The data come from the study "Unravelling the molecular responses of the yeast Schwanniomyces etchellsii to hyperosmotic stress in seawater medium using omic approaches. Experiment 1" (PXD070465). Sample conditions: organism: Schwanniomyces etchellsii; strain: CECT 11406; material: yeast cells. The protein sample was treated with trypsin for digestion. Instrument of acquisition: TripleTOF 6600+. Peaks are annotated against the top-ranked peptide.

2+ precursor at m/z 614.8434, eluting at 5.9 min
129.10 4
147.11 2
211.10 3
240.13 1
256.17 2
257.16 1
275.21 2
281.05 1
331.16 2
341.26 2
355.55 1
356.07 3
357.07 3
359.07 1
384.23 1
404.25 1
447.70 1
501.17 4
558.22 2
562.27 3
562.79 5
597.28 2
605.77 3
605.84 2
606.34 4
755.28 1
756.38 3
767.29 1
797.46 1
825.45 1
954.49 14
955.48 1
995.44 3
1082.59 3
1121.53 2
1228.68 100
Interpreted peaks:
* 1228.68 = prec
* 954.49 = b8
* 606.34 = prec-17(2+)
* 1082.59 = b9
* 275.21 = y2
* 605.84 = prec-18(2+)
* 384.23 = b3
* 404.25 = y3
* 825.45 = b7
Likeliest peptide: VQRPTGWEKK (confidence 90%)
Elemental formula: C55H89N17O15
Error: -0.1 ppm
Bond coverage: 4 of 9
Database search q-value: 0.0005